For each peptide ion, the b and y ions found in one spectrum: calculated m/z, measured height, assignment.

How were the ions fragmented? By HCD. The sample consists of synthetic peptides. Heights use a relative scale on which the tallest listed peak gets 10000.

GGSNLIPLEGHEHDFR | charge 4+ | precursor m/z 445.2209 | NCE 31
115.050;659 = b2
175.119;1099 = y1
202.082;1038 = b3
219.111;197 = y3 2+
287.640;183 = y4 2+
316.125;1453 = b4
322.187;10000 = y2
412.863;2292 = y10 3+
420.691;989 = y6 2+
429.209;3813 = b5
437.214;814 = y3
449.202;1293 = y7 2+
513.723;1907 = y8 2+
538.280;172 = b11 2+
570.265;3074 = y9 2+
574.273;1631 = y4
618.791;7642 = y10 2+
675.333;201 = y11 2+
703.316;1484 = y5
840.375;808 = y6
897.396;2491 = y7
1026.439;1947 = y8
1139.523;238 = y9

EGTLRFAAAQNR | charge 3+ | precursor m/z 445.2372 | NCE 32
175.119;3413 = y1
187.071;187 = b2
209.114;95 = y3 2+
244.632;241 = y4 2+
288.119;76 = b3
289.162;2112 = y2
401.203;351 = b4
417.220;5615 = y3
459.246;355 = b9 2+
467.254;3247 = y8 2+
488.258;8511 = y4
523.275;112 = b10 2+
523.796;2585 = y9 2+
557.304;301 = b5
559.295;10000 = y5
574.320;2277 = y10 2+
602.831;3198 = y11 2+
630.332;1927 = y6
704.373;104 = b6
777.400;1108 = y7
917.484;128 = b9

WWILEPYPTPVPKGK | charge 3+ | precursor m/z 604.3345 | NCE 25
147.113;208 = y1
204.134;318 = y2
313.205;2295 = y6 2+
332.229;58 = y3
363.729;165 = y7 2+
373.166;5659 = b2
412.255;8691 = y8 2+
429.282;3381 = y4
486.250;2024 = b3
493.787;237 = y9 2+
528.350;242 = y5
542.313;4480 = y10 2+
599.334;1003 = b4
606.835;1259 = y11 2+
625.403;10000 = y6
663.377;2035 = y12 2+
719.919;6436 = y13 2+
726.451;1342 = y7
728.377;3977 = b5
812.958;1600 = y14 2+
823.504;8105 = y8
825.429;2078 = b6
832.945;1105 = b14 2+
986.567;152 = y9
988.493;2756 = b7
1083.620;1536 = y10
1186.593;168 = b9
1212.662;163 = y11

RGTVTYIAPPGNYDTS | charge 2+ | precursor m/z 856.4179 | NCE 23
106.050;11 = y1
207.098;357 = y2
315.178;25 = b3
322.124;92 = y3
414.246;200 = b4
431.743;83 = b8 2+
480.269;107 = b9 2+
485.188;141 = y4
515.294;212 = b5
528.795;32 = b10 2+
599.231;55 = y5
614.328;134 = b12 2+
656.252;18 = y6
678.357;317 = b6
695.859;639 = b13 2+
753.305;476 = y7
791.441;2430 = b7
803.897;911 = b15 2+
850.358;7764 = y8
862.478;10000 = b8
921.395;1532 = y9
959.531;527 = b9
1034.479;84 = y10
1056.584;20 = b10
1113.605;148 = b11
1197.542;51 = y11
1227.648;384 = b12
1298.590;35 = y12
1390.711;197 = b13
1505.738;162 = b14

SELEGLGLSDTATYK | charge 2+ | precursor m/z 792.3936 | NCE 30
147.113;1576 = y1
217.082;6431 = b2
310.176;632 = y2
330.166;3154 = b3
411.224;943 = y3
482.261;558 = y4
516.230;1576 = b5
583.309;1787 = y5
629.314;1079 = b6
698.336;764 = y6
785.368;4358 = y7
898.452;1742 = y8
955.473;10000 = y9
1068.557;1572 = y10
1125.579;5781 = y11
1254.621;2898 = y12
1367.705;629 = y13

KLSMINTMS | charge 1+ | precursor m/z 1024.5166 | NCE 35
237.090;1190 = y2
242.186;3425 = b2
329.218;2810 = b3
338.138;480 = y3
452.181;681 = y4
460.259;5708 = b4
573.343;10000 = b5
687.386;3660 = b6
788.433;3083 = b7
919.474;2549 = b8

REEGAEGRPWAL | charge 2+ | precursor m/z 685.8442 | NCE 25
132.102;883 = y1
286.151;1287 = b2
415.194;4189 = b3
443.212;6162 = b8 2+
486.271;2793 = y4
620.297;3467 = b11 2+
672.295;10000 = b6
699.394;9565 = y6
885.417;1016 = b8
956.495;3931 = y9
1214.580;1644 = y11

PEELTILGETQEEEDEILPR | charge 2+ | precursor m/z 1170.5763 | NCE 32
175.119;667 = y1
227.103;4502 = b2
272.172;3096 = y2
356.145;10000 = b3
385.256;2227 = y3
469.229;6030 = b4
498.340;1506 = y4
570.277;4109 = b5
627.382;3438 = y5
683.361;1949 = b6
742.409;830 = y6
796.445;909 = b7
871.452;1106 = y7
1000.495;1339 = y8
1129.537;954 = y9
1257.596;1165 = y10
1358.643;3633 = y11
1469.701;495 = b13
1487.686;1804 = y12
1544.708;9443 = y13
1657.792;5303 = y14
1770.876;1252 = y15
1871.923;802 = y16

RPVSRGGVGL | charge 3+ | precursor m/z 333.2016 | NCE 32
132.102;10000 = y1
189.123;4180 = y2
254.161;956 = b2
298.685;1329 = b5 2+
327.196;1109 = b6 2+
353.230;726 = b3
355.706;9287 = b7 2+
405.241;2170 = b8 2+
433.751;6079 = b9 2+
440.262;901 = b4
710.406;2795 = b7